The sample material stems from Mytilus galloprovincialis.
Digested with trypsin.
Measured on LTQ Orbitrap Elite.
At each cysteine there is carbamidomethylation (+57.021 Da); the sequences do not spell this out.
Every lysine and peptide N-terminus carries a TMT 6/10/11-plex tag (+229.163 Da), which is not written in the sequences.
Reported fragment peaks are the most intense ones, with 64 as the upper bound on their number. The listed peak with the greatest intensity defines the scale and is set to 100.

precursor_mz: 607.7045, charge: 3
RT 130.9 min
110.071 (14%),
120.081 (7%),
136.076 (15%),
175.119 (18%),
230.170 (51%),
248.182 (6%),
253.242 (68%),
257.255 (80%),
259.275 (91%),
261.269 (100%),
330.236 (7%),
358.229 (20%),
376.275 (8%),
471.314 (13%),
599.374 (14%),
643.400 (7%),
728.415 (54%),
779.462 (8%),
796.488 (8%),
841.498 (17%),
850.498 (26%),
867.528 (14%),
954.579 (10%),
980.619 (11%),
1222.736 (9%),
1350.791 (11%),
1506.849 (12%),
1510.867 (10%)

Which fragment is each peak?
{"b4+": 728.415, "tag ion": 230.170, "y5-NH3+": 850.498, "b1+": 358.229, "y1+": 175.119, "b5+": 841.498, "Imm-Y": 136.076, "b3+": 599.374, "y5+": 867.528, "b2+": 471.314, "y9+": 1350.791, "y6+": 980.619, "b6+": 954.579, "y8+": 1222.736, "y4+": 796.488, "y4-NH3+": 779.462, "a1+": 330.236}

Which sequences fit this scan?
{"QIQEIIATYKR": 0.99}

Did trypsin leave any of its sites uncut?
1 left uncut: after K10.

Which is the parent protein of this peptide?
Annexin (MGAL_10B077023, A0A8B6BQQ0), residues 31 to 41.

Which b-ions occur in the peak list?
b1, b2, b3, b4, b5 and b6.